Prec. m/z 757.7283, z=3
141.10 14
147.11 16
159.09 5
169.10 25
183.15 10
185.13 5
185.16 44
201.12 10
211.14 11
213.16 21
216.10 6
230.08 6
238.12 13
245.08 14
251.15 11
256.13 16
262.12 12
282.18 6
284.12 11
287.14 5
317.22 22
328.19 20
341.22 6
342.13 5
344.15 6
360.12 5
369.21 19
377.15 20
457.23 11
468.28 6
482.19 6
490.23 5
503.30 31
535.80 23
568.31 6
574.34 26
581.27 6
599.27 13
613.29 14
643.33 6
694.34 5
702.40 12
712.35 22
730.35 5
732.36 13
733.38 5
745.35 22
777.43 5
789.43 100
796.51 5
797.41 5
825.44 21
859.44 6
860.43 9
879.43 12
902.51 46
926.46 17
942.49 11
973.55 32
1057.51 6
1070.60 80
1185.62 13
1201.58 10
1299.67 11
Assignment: VIDEPSALFNDPAISQAWGLK
How sure: 99%
Explained intensity: 78%
Cleavages seen: 17 of 20
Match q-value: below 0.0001
From protein: Serine protease/subtilase (B9G79_12375, A0A1Z3NA47)
Organism: Bdellovibrio bacteriovorus
Order not fixed by the main ion series: V1-I2, S6-A7, G19-L20
Ion assignments:
mz,ion
141.10,internal PA-CO
147.11,y1
159.09,imm. W
169.10,internal PA
185.13,internal AL
185.16,a2
201.12,internal IS
213.16,b2
216.10,internal SQ
230.08,internal ND
238.12,internal PSA-H2O
245.08,internal DE
256.13,internal PSA
262.12,internal FN
282.18,internal PAI
284.12,internal DPA
287.14,internal SQA
317.22,y3
328.19,b3
342.13,internal DEP
369.21,internal PSAL
377.15,internal FND
457.23,b4
490.23,internal LFND
503.30,y4
535.80,y10²⁺
568.31,internal PAISQA
574.34,y5
694.34,b7-H2O
702.40,y6
712.35,b7
789.43,y7
825.44,b8
859.44,y16²⁺
902.51,y8
973.55,y9
1070.60,y10
1185.62,y11
1201.58,b11
1299.67,y12

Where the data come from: Sample conditions: organism: Bdellovibrio bacteriovorus; material: cells; extract: whole cell extract; method: Q Exactive, HCD, 120 min gradient. Digestion was done with trypsin. Precursors were fragmented using HCD.